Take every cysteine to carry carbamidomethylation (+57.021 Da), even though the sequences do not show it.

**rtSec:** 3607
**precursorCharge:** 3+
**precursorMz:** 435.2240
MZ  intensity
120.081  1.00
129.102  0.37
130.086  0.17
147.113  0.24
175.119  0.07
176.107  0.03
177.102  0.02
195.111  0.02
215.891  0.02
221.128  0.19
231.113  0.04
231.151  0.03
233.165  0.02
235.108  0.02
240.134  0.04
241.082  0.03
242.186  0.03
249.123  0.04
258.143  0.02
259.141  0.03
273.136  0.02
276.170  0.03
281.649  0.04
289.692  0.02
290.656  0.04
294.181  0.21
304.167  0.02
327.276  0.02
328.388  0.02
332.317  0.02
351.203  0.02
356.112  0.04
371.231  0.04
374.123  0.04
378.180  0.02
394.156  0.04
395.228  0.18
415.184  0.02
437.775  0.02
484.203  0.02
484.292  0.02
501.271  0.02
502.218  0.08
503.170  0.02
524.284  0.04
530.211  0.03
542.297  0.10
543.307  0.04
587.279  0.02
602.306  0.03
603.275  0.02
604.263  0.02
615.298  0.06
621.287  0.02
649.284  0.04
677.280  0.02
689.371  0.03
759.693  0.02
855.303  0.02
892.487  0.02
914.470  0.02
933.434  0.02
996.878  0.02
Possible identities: {"IKEEDFFTFK": 0.99}
PTMs: none
Calculated monoisotopic mass: 1302.6496 Da
Error: +0.4 ppm
Share of listed intensity explained: 73%
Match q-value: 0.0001
Protein match: UDP-glucuronosyltransferase (Ugt1a5, B2RT14)
Protein positions: 65-74
Species: Mus musculus
Neutral mass: 1302.650 Da
Residues the ladder does not order: I1-K2, E4-D5
Interpreted peaks: [(120.081, "F immonium"), (129.102, "y1-18"), (130.086, "y1-17"), (147.113, "y1"), (221.128, "internal-FT-28"), (231.113, "internal-FT-18"), (240.134, "internal-KE-18"), (242.186, "b2"), (249.123, "internal-FT"), (258.143, "internal-KE"), (276.170, "y2-18"), (294.181, "y2"), (371.231, "b3"), (395.228, "y3"), (502.218, "internal-KEED"), (524.284, "y4-18"), (542.297, "y4"), (587.279, "y9-17^2"), (615.298, "b5"), (689.371, "y5"), (933.434, "y7")]

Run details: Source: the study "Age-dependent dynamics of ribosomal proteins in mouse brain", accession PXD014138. Sample species: Mus musculus. The sample was digested using trypsin. The peptides were measured on Orbitrap Fusion.